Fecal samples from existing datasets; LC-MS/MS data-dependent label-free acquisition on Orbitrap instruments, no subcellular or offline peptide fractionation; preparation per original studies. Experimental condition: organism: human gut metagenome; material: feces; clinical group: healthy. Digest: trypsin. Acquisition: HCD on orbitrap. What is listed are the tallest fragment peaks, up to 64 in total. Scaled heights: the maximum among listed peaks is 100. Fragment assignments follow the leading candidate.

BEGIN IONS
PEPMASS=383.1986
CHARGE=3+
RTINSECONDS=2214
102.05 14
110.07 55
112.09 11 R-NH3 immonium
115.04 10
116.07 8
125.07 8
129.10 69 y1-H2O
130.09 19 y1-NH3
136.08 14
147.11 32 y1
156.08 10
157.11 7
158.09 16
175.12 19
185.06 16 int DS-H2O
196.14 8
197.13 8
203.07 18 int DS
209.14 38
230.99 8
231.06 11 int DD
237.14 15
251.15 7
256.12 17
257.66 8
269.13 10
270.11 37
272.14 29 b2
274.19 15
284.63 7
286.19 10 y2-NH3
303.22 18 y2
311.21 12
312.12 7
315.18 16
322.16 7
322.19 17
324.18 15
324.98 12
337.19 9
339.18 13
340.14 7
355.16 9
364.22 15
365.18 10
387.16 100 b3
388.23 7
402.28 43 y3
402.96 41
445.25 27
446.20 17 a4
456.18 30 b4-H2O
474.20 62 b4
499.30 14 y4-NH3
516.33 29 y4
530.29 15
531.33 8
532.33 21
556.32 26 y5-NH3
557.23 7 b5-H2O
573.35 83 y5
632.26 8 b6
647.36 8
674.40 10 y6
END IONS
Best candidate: RDDSTGNVRK
Confidence: high
Next best: none found
PTMs: none; Molecular formula: C44H78N18O18; Theoretical neutral mass: 1146.5741 Da; Precursor mass error: -0.2 ppm; Cleavages seen: 8 of 9; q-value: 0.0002; Residues the ladder does not order: R1-D2